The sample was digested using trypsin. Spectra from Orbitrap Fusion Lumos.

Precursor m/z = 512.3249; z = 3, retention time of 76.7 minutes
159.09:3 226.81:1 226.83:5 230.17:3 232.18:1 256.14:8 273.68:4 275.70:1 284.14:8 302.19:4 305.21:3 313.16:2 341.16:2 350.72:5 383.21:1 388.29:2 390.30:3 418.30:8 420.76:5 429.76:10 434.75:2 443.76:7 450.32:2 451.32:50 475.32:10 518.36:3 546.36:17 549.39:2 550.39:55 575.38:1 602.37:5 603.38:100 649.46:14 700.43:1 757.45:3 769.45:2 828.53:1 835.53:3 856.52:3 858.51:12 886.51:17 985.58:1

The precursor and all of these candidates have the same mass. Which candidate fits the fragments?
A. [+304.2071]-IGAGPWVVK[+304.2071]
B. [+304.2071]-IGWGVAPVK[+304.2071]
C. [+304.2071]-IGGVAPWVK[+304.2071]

A, [+304.2071]-IGAGPWVVK[+304.2071].

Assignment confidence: confident
Identified fragments:
  603.38 b4
  550.39 y2
  451.32 y1
  886.51 b6
  546.36 b3
  649.46 y3
  858.51 a6
  475.32 b2
  418.30 b1
  256.14 internal PW-CO
  284.14 internal PW
  305.21 whole tag
  390.30 a1
  835.53 y4
  518.36 a3
  159.09 imm. W
  341.16 internal GPW
  575.38 a4
  700.43 b5
  985.58 b7
  383.21 internal PWV
  275.70 y2++